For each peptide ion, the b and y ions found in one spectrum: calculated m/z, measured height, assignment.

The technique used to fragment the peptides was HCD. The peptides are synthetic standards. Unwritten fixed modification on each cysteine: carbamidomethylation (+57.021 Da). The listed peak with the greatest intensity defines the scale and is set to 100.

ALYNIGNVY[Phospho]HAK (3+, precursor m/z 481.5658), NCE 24
	147.113:13 (y1)
	185.128:21 (b2)
	218.150:1 (y2)
	434.689:11 (y7^2+)
	491.231:19 (y8^2+)
	548.253:23 (y9^2+)
	598.238:11 (y4)
	629.784:100 (y10^2+)
	686.326:10 (y11^2+)
	697.307:2 (y5)
	811.350:6 (y6)
	868.371:27 (y7)
	981.455:9 (y8)

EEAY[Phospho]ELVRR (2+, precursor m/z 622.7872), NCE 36
	175.119:100 (y1)
	259.092:33 (b2)
	272.190:21 (y4^2+)
	330.130:10 (b3)
	331.220:18 (y2)
	336.711:27 (y5^2+)
	430.288:19 (y3)
	458.226:15 (y6^2+)
	493.745:84 (y7^2+)
	543.373:19 (y4)
	558.266:17 (y8^2+)
	573.159:7 (b4)
	672.415:10 (y5)
	702.202:6 (b5)
	815.286:3 (b6)
	915.445:16 (y6)
	986.482:20 (y7)
	1070.455:18 (b8)
	1115.525:2 (y8)

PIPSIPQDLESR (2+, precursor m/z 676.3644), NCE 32
	175.119:2 (y1)
	211.144:13 (b2)
	262.151:6 (y2)
	395.229:2 (b4)
	422.712:14 (y7^2+)
	479.254:4 (y8^2+)
	504.278:8 (y4)
	571.296:15 (y10^2+)
	619.305:3 (y5)
	747.363:3 (y6)
	844.416:100 (y7)
	957.500:6 (y8)
	1044.532:10 (y9)
	1141.585:64 (y10)